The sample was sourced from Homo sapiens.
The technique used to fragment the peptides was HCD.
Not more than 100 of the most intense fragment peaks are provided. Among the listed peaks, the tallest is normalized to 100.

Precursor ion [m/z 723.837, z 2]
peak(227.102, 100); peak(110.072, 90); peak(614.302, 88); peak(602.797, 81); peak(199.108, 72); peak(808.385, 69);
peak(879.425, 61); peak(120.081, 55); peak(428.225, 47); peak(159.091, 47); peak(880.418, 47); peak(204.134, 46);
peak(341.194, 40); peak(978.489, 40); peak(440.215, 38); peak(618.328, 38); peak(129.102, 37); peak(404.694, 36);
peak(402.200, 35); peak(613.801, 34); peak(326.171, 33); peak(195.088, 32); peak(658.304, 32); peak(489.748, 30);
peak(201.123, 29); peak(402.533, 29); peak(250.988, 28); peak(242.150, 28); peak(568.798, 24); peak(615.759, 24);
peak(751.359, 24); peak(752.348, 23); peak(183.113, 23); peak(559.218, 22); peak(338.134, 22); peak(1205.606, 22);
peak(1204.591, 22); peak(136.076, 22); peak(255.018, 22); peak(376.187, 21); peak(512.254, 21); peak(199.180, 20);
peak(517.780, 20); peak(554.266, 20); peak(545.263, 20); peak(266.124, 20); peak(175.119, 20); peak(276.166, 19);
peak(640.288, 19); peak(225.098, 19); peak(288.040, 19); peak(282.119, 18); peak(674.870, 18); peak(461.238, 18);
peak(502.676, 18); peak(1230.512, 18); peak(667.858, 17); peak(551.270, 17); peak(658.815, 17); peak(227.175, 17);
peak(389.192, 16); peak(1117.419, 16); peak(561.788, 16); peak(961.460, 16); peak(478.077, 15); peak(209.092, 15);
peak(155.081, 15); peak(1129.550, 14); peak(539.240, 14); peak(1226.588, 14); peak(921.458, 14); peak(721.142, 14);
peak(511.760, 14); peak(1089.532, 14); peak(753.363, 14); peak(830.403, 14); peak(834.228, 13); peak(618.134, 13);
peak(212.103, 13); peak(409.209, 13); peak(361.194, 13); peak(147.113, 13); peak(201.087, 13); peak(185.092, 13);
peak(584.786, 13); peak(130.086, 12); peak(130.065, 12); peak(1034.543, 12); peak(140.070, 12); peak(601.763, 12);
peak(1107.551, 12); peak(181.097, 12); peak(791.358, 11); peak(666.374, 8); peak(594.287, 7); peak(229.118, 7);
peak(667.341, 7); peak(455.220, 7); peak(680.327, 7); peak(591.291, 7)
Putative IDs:
1) (+42.01)-AEPEVAGHWSHGK [probable, 90%]
Matched intensity: 43%
Source protein: Kelch domain-containing protein 9 (KLHDC9, Q8NEP7)
Taxon: Homo sapiens
Precursor neutral mass: 1445.659 Da
Explained peaks:
110.072,immonium H
129.102,y1-H2O
130.086,y1-NH3
147.113,y1
159.091,immonium W
204.134,y2
266.124,AGH internal
282.119,SHG internal
326.171,PEV internal
341.194,y3
376.187,y6++
404.694,y7++
428.225,y4
440.215,y8++
489.748,y9++
545.263,y10-H2O++
554.266,y10++
591.291,PEVAGH internal
594.287,y11-NH3++
602.797,y11++
614.302,y5
658.304,y12-H2O++
658.815,y12-NH3++
751.359,y6
791.358,y7-NH3
808.385,y7
879.425,y8
961.460,y9-NH3
978.489,y9
1089.532,y10-H2O
1107.551,y10
1204.591,y11